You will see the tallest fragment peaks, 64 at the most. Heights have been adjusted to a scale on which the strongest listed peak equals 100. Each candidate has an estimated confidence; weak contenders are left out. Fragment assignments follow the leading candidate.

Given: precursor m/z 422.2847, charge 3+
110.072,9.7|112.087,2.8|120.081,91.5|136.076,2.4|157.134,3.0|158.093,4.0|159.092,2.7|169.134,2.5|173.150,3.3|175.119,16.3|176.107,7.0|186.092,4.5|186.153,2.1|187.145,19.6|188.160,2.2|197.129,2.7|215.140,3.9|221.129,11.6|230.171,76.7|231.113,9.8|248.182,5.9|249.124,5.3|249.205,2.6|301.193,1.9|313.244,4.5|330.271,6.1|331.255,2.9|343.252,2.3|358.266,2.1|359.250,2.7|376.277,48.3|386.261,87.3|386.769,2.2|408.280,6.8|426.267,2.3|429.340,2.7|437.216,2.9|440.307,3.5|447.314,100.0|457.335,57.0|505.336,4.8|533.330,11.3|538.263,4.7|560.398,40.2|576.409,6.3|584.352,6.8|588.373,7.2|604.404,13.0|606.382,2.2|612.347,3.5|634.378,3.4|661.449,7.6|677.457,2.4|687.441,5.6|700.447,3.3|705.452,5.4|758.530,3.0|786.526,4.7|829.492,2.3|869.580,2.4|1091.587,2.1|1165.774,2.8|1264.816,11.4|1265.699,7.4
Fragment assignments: 376.277 -> y1 | 447.314 -> y2 | 560.398 -> y3 | 661.449 -> y4 | 1165.774 -> y6 | 457.335 -> b2 | 604.404 -> b3 | 705.452 -> b4 | 358.266 -> y1-18 | 359.250 -> y1-17 | 440.307 -> b2-17 | 687.441 -> b4-18 | 429.340 -> a2 | 576.409 -> a3 | 677.457 -> a4 | 187.145 -> internal TL-28 | 197.129 -> internal TL-18 | 215.140 -> internal TL | 221.129 -> internal FT-28 | 231.113 -> internal FT-18 | 249.124 -> internal FT | 505.336 -> internal K[TMT6plex]F | 588.373 -> internal K[TMT6plex]FT-18 | 606.382 -> internal K[TMT6plex]FT | 120.081 -> immonium F | 230.171 -> tag ion
Putative IDs:
  VK[TMT6plex]FTLAK[TMT6plex] | very high
Mods: a TMT 6/10/11-plex tag on K2 and a TMT 6/10/11-plex tag on K7 | Monoisotopic mass: 1263.8320 Da | Mass error: +0.2 ppm | Share of listed intensity explained: 68% | Species: Homo sapiens | Order not fixed by the main ion series: none

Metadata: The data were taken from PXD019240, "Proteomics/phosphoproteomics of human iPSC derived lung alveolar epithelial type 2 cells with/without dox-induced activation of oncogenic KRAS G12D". Sample source (organism): Homo sapiens. Sample details: strain: iPSC line with NKX2-1 GFP and SFTPC tdTomato reporters; material: iPSC-derived alveolar epithelial type 2 cells; genotype: doxycycline-inducible KRAS G12D in AAVS1; extract: whole proteome; tmt mix: doxycycline vs vehicle. Proteolysis: trypsin. Measured on Q Exactive HF-X. The peak lists were processed by MaxQuant, which moves fragments of known charge to their 1+ m/z.